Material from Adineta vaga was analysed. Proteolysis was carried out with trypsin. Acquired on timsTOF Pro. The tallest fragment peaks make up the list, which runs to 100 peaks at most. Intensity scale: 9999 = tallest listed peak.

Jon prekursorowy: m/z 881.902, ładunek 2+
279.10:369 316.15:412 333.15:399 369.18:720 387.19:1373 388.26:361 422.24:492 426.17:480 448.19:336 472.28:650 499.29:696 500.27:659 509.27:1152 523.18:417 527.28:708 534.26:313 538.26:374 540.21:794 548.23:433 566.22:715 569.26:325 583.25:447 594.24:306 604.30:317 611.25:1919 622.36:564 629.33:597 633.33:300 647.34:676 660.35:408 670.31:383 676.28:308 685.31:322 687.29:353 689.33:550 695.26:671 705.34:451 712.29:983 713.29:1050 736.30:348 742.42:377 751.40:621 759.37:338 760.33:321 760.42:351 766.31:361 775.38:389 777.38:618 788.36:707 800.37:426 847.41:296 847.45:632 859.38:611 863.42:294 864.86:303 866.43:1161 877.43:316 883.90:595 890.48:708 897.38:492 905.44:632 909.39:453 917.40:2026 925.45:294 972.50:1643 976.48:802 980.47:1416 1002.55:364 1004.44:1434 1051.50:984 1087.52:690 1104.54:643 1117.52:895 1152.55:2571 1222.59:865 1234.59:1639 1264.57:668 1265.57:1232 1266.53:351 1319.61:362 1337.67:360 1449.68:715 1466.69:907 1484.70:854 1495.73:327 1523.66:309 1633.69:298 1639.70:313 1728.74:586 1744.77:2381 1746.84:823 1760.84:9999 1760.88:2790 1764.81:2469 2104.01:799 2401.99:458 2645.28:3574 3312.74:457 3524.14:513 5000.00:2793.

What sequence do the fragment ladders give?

The neutral mass calculated from the precursor m/z 881.902 and charge 2+ is 1761.789 Da.

y-ion ladder, read starting at the C-terminus, from H2O plus a proton (19.018):
y 422.24: +403.22 = a gap, left open
y 509.27: +87.03 = S
y 622.36: +113.09 = L/I
y 751.40: +129.04 = E
y 866.43: +115.03 = D
y 980.47: +114.04 = N
y 1051.50: +71.03 = A
y 1152.55: +101.05 = T
y 1484.70: +332.15 = a gap, left open
From the final y ion to the full peptide (MH+): 278.10 = a mass that would fit D + Y, or F + M

We read the b series from the N-terminus, starting from a proton (1.007):
b2 279.10: +278.09 = a mass that would fit D + Y, or F + M, or M + M(+15.99)
b3 426.17: +147.07 = F
b4 540.21: +114.04 = N
b5 611.25: +71.04 = A
b6 712.29: +101.04 = T
b8 897.38: +185.09 = a mass that would fit A + N, or G + Q

Reading, N- to C-terminus: (278.09 Da)FNATANDELS(403.22 Da) (unresolved stretches are given as masses). Mass does not tell L from I, so L stands for either.

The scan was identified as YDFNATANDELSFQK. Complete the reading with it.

278.09 = YD (calculated 278.090)
403.22 = FQK (calculated 403.222)
The whole peptide comes to 1761.785 Da, against 1761.789 measured.

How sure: 99%
Identified fragments: 1152.55 is y10, 611.25 is b5, 980.47 is y8, 866.43 is y7, 509.27 is y4, 1051.50 is y9, 712.29 is b6, 1466.69 is y13-18, 1484.70 is y13, 540.21 is b4, 695.26 is b6-17, 751.40 is y6, 622.36 is y5, 422.24 is y3, 897.38 is b8, 426.17 is b3, 583.25 is a5, 800.37 is y14^2, 523.18 is b4-17, 333.15 is int FNA, 279.10 is b2, 1319.61 is y12-18, 766.31 is b7-17, 448.19 is int DFNA